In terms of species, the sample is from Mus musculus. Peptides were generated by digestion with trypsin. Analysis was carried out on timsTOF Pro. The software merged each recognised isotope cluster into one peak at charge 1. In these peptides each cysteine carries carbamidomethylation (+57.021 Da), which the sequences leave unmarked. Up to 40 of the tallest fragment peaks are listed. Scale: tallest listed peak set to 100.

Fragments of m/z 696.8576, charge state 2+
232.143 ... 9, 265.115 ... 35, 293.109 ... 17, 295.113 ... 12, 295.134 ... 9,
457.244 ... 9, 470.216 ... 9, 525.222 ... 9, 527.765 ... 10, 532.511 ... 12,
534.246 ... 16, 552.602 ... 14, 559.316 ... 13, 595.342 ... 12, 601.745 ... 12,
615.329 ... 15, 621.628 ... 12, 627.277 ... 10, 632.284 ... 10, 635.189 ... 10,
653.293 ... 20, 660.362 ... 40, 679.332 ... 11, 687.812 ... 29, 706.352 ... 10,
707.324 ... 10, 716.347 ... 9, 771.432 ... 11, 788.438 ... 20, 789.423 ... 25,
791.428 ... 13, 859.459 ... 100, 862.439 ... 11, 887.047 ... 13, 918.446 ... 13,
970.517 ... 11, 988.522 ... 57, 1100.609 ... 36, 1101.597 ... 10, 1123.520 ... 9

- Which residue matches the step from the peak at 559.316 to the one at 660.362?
  The separation is 101.046, consistent with threonine (T) at residue mass 101.048.

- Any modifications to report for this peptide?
  Negative.

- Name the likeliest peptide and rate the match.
  YEIQAQTLVDGR (confident, 99%)

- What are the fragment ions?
  232.143 [y2], 559.316 [y5], 660.362 [y6], 788.438 [y7], 859.459 [y8], 1100.609 [y10], 615.329 [y11(2+)], 293.109 [b2], 534.246 [b4], 265.115 [a2]

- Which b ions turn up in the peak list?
  b2 and b4.

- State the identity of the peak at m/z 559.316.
  m/z 559.316 is assigned as y5, that is, the last 5 residues (LVDGR), charge 1+.

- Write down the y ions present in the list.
  y2, y5, y6, y7, y8, y10 and y11.